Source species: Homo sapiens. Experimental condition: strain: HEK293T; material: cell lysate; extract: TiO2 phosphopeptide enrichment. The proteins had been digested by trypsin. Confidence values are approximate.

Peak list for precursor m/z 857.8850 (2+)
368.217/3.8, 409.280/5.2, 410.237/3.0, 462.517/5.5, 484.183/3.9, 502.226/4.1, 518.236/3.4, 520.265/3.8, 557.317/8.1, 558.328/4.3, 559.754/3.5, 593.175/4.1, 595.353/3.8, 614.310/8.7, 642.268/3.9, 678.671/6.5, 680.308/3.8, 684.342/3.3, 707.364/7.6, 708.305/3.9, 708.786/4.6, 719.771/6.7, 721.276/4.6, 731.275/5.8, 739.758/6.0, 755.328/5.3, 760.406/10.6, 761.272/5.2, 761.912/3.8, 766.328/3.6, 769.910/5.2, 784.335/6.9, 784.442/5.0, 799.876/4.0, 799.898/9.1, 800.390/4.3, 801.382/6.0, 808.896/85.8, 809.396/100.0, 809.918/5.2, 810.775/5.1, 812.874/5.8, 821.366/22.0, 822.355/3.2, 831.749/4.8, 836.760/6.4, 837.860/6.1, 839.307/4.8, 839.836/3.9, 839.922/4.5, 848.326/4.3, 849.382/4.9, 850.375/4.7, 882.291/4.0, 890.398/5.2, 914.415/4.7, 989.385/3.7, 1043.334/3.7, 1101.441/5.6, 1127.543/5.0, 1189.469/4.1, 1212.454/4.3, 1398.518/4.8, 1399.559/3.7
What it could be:
- GEIGGLSLS(+79.97)PS(+79.97)PERR (90%)
Monoisotopic mass: 1713.7488 Da; Intensity explained: 49%; Protein's organism: Homo sapiens; Observed mass: 1713.755 Da; Residues whose order the peaks leave open: G1-I3, G4-S7, L8-S9, P10-S11, P12-R15
Matched peaks:
809.396: precursor-98^2+i
808.896: precursor-98^2
821.366: y6
614.310: b7
557.317: y4
1101.441: y8
890.398: y7-98
849.382: precursor-17^2
708.305: y12^2
642.268: y10-18^2